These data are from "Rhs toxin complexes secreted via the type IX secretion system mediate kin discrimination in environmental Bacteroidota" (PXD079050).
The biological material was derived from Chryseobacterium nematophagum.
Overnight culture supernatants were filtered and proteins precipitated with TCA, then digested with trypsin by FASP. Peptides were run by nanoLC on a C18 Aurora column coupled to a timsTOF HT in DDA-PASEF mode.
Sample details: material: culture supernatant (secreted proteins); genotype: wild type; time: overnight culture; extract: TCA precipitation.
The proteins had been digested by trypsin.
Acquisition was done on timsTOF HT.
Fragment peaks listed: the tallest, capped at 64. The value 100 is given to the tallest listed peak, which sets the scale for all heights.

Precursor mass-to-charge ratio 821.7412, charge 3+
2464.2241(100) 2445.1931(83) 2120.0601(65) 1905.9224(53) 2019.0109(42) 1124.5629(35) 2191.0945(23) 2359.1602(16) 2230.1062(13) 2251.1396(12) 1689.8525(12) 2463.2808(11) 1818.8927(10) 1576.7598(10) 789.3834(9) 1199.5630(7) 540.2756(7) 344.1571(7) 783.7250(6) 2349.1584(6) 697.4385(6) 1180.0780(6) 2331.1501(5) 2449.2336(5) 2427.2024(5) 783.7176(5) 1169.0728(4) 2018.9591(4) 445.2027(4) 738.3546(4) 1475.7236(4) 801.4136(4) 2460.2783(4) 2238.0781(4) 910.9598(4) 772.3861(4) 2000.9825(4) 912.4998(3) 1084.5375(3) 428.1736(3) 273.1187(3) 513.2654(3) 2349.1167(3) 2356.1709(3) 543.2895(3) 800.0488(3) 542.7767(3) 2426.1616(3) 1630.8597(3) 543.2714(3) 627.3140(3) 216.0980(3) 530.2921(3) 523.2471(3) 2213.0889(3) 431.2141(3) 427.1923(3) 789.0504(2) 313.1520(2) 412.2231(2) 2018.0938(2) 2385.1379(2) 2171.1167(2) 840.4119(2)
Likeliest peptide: NTGATLSEITYLDGDKGELFYR
Confidence: 99%
Next best: n/a
Mods: none
Molecular formula: C109H167N27O38
Matched intensity: 51%
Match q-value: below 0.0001
Observed mass: 2462.202 Da
Fragment matches: y7 (912.50), y9 (1084.54), y9²⁺ (542.78), y10 (1199.56), y12 (1475.72), y12²⁺ (738.35), y13 (1576.76), y14 (1689.85), y15 (1818.89), y16 (1905.92), y17 (2019.01), y18 (2120.06), y19 (2191.09), y20²⁺ (1124.56), y21 (2349.16), y21³⁺ (783.73), b2 (216.10), b3 (273.12), b4 (344.16), b5 (445.20), b16²⁺ (840.41), y17-H2O (2000.98), y20-H2O (2230.11), y21-H2O (2331.15), b5-H2O (427.19), b5-NH3 (428.17), b6-H2O (540.28), b7-H2O (627.31), int TLSE (431.21)